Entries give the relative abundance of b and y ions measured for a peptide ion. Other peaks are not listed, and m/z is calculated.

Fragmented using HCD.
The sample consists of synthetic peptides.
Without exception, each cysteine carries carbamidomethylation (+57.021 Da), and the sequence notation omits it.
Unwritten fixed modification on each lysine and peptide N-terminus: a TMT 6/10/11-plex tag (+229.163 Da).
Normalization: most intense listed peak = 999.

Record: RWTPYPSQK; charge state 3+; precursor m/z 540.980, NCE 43
193.639, 190 "b_1 2+"; 286.679, 48 "b_2 2+"; 296.187, 12 "y_3 2+"
337.203, 226 "b_3 2+"; 344.713, 143 "y_4 2+"; 376.276, 820 "y_1"
385.729, 238 "b_4 2+"; 386.271, 297 "b_1"; 467.261, 274 "b_5 2+"
504.334, 476 "y_2"; 515.787, 71 "b_6 2+"; 559.303, 36 "b_7 2+"
572.351, 59 "b_2"; 591.366, 904 "y_3"; 673.398, 107 "b_3"
688.419, 999 "y_4"; 770.451, 48 "b_4"; 851.482, 59 "y_5"
933.514, 119 "b_5"; 948.535, 48 "y_6"; 1245.658, 12 "b_8"

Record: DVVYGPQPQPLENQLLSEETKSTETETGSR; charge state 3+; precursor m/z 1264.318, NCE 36
175.119, 138 "y_1"; 319.172, 34 "y_3"; 345.197, 586 "b_1"
420.220, 207 "y_4"; 444.266, 723 "b_2"; 543.334, 999 "b_3"
549.263, 69 "y_5"; 650.310, 207 "y_6"; 662.849, 69 "y_10 2+"
706.397, 758 "b_4"; 713.373, 138 "y_11 2+"; 763.419, 620 "b_5"
777.894, 69 "y_12 2+"; 779.353, 69 "y_7"; 842.415, 69 "y_13 2+"
860.472, 69 "b_6"; 880.401, 103 "y_8"; 885.931, 276 "y_14 2+"
942.473, 138 "y_15 2+"; 967.433, 241 "y_9"; 988.530, 861 "b_7"
999.015, 103 "y_16 2+"; 1063.045, 34 "y_17 2+"; 1120.066, 172 "y_18 2+"
1184.588, 138 "y_19 2+"; 1213.641, 448 "b_9"; 1289.656, 620 "y_21 2+"
1324.691, 69 "y_10"; 1402.212, 413 "y_23 2+"; 1425.738, 103 "y_11"
1514.767, 103 "y_25 2+"; 1543.278, 172 "y_26 2+"; 1554.781, 69 "y_12"
1770.855, 103 "y_14"

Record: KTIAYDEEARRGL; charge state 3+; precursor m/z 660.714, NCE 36
189.123, 20 "y_2"; 286.685, 330 "y_5 2+"; 294.218, 60 "b_1 2+"
344.742, 140 "b_2 2+"; 345.224, 140 "y_3"; 351.206, 220 "y_6 2+"
401.284, 250 "b_3 2+"; 415.728, 999 "y_7 2+"; 436.802, 240 "b_4 2+"
473.241, 50 "y_8 2+"; 501.326, 20 "y_4"; 518.334, 60 "b_5 2+"
554.773, 20 "y_9 2+"; 572.363, 60 "y_5"; 575.847, 420 "b_6 2+"
587.428, 50 "b_1"; 590.291, 60 "y_10 2+"; 640.369, 300 "b_7 2+"
646.833, 30 "y_11 2+"; 688.476, 30 "b_2"; 697.357, 40 "y_12 2+"
701.405, 60 "y_6"; 704.890, 190 "b_8 2+"; 740.408, 50 "b_9 2+"
801.560, 30 "b_3"; 818.459, 100 "b_10 2+"; 830.448, 140 "y_7"
872.597, 40 "b_4"; 1150.687, 280 "b_6"; 1179.575, 40 "y_10"
1279.730, 30 "b_7"; 1408.772, 30 "b_8"

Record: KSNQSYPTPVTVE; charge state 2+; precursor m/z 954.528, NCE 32
148.060, 40 "y_1"; 247.129, 50 "y_2"; 348.177, 70 "y_3"
544.298, 290 "y_5"; 583.832, 829 "b_6 2+"; 587.428, 90 "b_1"
632.359, 110 "b_7 2+"; 645.345, 10 "y_6"; 682.882, 999 "b_8 2+"
731.409, 70 "b_9 2+"; 742.398, 70 "y_7"; 780.943, 320 "b_10 2+"
788.503, 40 "b_3"; 831.467, 160 "b_11 2+"; 881.001, 30 "b_12 2+"
905.461, 20 "y_8"; 916.562, 90 "b_4"; 1003.594, 170 "b_5"
1166.657, 360 "b_6"; 1263.710, 10 "b_7"; 1364.757, 150 "b_8"

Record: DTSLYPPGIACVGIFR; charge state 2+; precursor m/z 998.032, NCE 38
175.119, 230 "y_1"; 322.187, 60 "y_2"; 345.197, 420 "b_1"
435.271, 10 "y_3"; 446.245, 250 "b_2"; 492.293, 80 "y_4"
533.277, 869 "b_3"; 545.297, 60 "y_10 2+"; 591.361, 60 "y_5"
593.824, 90 "y_11 2+"; 646.361, 999 "b_4"; 751.392, 40 "y_6"
809.424, 659 "b_5"; 822.429, 60 "y_7"; 906.477, 30 "b_6"
935.513, 30 "y_8"; 992.535, 60 "y_9"; 1060.551, 30 "b_8"
1089.587, 160 "y_10"; 1173.635, 20 "b_9"; 1186.640, 649 "y_11"
1349.703, 100 "y_12"; 1462.787, 30 "y_13"; 1549.820, 20 "y_14"
1650.867, 40 "y_15"

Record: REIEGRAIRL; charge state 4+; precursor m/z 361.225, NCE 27
132.102, 30 "y_1"; 193.639, 160 "b_1 2+"; 236.666, 20 "y_4 2+"
258.161, 150 "b_2 2+"; 288.203, 150 "y_2"; 314.703, 90 "b_3 2+"
324.193, 340 "b_6 3+"; 343.227, 999 "y_6 2+"; 347.872, 40 "b_7 3+"
379.224, 649 "b_4 2+"; 385.566, 90 "b_8 3+"; 401.287, 150 "y_3"
407.748, 689 "y_7 2+"; 437.600, 10 "b_9 3+"; 464.290, 190 "y_8 2+"
472.324, 160 "y_4"; 515.314, 10 "b_2"; 528.812, 60 "y_9 2+"

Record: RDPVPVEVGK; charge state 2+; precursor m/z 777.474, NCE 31
376.276, 350 "y_1"; 386.271, 340 "b_1"; 433.297, 230 "y_2"
501.298, 979 "b_2"; 511.795, 60 "b_7 2+"; 532.366, 310 "y_3"
661.408, 70 "y_4"; 697.419, 250 "b_4"; 857.529, 500 "y_6"
1022.583, 280 "b_7"; 1053.651, 999 "y_8"; 1121.652, 90 "b_8"
1168.677, 230 "y_9"

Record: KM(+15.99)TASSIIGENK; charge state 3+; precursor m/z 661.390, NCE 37
294.218, 40 "b_1 2+"; 367.735, 20 "b_2 2+"; 376.276, 210 "y_1"
395.237, 20 "y_5 2+"; 418.259, 60 "b_3 2+"; 453.778, 60 "b_4 2+"
490.319, 290 "y_2"; 497.294, 120 "b_5 2+"; 540.810, 440 "b_6 2+"
587.428, 40 "b_1"; 597.352, 210 "b_7 2+"; 619.361, 150 "y_3"
653.894, 70 "b_8 2+"; 676.383, 999 "y_4"; 682.405, 30 "b_9 2+"
746.926, 30 "b_10 2+"; 789.467, 490 "y_5"; 803.947, 10 "b_11 2+"
902.551, 70 "y_6"; 989.583, 80 "y_7"; 1076.615, 80 "y_8"
1080.612, 40 "b_6"; 1147.652, 120 "y_9"; 1193.696, 30 "b_7"
1248.700, 30 "y_10"; 1606.887, 20 "b_11"

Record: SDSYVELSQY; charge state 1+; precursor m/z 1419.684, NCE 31
317.202, 70 "b_1"; 432.229, 470 "b_2"; 519.261, 290 "b_3"
682.325, 759 "b_4"; 781.393, 619 "b_5"; 910.436, 999 "b_6"
1023.520, 360 "b_7"; 1110.552, 190 "b_8"; 1238.610, 30 "b_9"